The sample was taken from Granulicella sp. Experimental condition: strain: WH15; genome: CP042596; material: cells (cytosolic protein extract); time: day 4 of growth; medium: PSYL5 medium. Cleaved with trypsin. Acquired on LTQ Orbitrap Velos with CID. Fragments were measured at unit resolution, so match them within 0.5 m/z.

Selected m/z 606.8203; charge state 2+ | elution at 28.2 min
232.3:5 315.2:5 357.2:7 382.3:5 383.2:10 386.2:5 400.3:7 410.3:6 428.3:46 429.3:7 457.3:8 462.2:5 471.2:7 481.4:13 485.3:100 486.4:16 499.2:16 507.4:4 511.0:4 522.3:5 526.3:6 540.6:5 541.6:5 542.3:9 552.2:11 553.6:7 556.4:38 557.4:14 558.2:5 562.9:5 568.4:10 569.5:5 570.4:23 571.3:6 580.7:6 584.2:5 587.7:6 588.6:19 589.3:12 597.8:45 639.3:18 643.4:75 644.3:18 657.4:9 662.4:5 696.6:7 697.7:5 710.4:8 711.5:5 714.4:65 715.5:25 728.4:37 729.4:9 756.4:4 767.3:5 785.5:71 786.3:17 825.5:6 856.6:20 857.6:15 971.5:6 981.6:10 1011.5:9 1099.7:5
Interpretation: LGADAAASAGPVGR
Posterior probability: 99%
Mods: none | Formula: C50H85N17O18 | Calculated mass: 1211.6258 Da | Explained intensity: 76% | Bonds covered: 8 of 13 | Measured neutral mass: 1211.626 Da
Interpreted peaks:
mz,ion
232.3,y2
357.2,b4
400.3,a5
428.3,y4 or b5
471.2,a6
481.4,b6-H2O
485.3,y5
499.2,b6
542.3,a7
552.2,b7-H2O
556.4,y6
557.4,y6 M+1
570.4,b7
571.3,b7 M+1
597.8,p-H2O++
639.3,b8-H2O
643.4,y7
644.3,y7 M+1
657.4,b8
710.4,b9-H2O
711.5,b9-H2O M+1
714.4,y8
715.5,y8 M+1
728.4,b9
729.4,b9 M+1
785.5,y9
786.3,y9 M+1
856.6,y10
971.5,y11
981.6,b12